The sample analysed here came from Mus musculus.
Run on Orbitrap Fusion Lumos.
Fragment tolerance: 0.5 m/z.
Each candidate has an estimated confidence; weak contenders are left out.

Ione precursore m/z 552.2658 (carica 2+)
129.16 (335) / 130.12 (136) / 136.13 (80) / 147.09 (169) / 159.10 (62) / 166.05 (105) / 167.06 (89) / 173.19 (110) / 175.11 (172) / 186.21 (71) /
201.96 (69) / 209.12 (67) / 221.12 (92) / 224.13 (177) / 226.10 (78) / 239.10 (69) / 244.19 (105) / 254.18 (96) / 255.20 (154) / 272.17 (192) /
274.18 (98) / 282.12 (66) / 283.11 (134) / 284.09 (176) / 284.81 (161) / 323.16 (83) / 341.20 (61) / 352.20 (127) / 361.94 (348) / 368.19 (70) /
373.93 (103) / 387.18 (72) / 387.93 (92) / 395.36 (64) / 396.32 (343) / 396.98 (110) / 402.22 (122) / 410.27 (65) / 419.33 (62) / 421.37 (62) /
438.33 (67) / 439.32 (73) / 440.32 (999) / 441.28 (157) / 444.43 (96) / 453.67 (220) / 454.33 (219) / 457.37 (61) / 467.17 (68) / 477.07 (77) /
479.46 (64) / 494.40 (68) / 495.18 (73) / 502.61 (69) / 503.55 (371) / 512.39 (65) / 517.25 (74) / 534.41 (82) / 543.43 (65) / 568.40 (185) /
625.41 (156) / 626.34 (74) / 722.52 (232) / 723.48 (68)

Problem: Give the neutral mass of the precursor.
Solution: The expression (m/z − 1.00728) × 2 evaluates to 1102.517 Da.

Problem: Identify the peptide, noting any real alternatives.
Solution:
1. VDS[Phospho]PGKPAPR | very high

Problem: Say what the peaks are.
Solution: y1 at 175.11, y2 at 272.17, y4 at 440.32, y5 at 568.40, y5(2+) at 284.81, y6 at 625.41, y7 at 722.52, y7(2+) at 361.94, y2-H2O at 254.18, y2-NH3 at 255.20, y8-H3PO4(2+) at 396.32, b3-H3PO4 at 284.09, b5-H3PO4 at 438.33, precursor-H3PO4(2+) at 503.55, precursor-H2O(2+) at 543.43, y4+i at 441.28, y6+i at 626.34, y7+i at 723.48

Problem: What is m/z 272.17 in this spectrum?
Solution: Ion y2 is the peak at m/z 272.17: the last 2 residues (PR), charge 1+.

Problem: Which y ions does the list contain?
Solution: y1, y2, y4, y5, y6 and y7.